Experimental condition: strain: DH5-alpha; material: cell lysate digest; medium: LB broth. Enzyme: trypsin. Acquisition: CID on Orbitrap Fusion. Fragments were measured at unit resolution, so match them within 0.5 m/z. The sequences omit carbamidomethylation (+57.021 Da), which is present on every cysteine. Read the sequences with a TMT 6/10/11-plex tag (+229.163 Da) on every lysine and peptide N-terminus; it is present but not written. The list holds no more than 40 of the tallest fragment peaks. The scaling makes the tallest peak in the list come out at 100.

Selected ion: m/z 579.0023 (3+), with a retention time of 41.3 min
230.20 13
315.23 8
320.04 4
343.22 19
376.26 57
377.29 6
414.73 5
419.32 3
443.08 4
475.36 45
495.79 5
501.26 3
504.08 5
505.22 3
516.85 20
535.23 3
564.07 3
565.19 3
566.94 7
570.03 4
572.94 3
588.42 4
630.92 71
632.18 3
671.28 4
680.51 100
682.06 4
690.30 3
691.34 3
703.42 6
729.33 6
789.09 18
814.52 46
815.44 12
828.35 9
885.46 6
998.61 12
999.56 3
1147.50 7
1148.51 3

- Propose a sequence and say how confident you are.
  AGNEQVGFDLVK
How sure: 99%
Other candidates: none close

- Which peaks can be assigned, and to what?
  376.26  y1
475.36  y2
588.42  y3
703.42  y4
504.08  y7++
729.33  b5
828.35  b6
414.73  b6++
885.46  b7
516.85  b8++
1147.50  b9
630.92  b10++
680.51  b11++
343.22  y4-H2O++
671.28  b11-H2O++
377.29  y1 isotope
1148.51  b9 isotope

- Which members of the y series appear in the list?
  y1, y2, y3, y4 and y7.

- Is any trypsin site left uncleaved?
  None were missed.

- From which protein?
  Deoxyribose-phosphate aldolase (deoC, Q8XB36), residues 112 to 123.

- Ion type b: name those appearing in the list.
  b5, b6, b7, b8, b9, b10 and b11.